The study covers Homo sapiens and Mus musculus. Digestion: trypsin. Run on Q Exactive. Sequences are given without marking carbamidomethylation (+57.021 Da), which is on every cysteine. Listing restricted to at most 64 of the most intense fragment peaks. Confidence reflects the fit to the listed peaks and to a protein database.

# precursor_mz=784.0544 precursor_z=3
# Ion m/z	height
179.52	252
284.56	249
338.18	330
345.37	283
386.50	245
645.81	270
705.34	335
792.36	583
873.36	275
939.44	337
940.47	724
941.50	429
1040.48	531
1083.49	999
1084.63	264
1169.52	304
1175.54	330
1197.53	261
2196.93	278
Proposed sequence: AGRTLTPAGDLQETFSGMDQVR (confidence 90%)
Modified residues: none
Elemental formula: C98H160N30O35S
Calculated monoisotopic mass: 2349.1383 Da
Bond coverage: 6 of 21
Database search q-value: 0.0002
Protein: Presequence protease, mitochondrial (PITRM1, Q5JRX3)
Residues the ladder does not order: A1-D10, L11-Q12, G17-R22
Fragment assignments:
y6	705.34
y7	792.36
y8	939.44
b10	940.47
y9	1040.48
y10	1169.52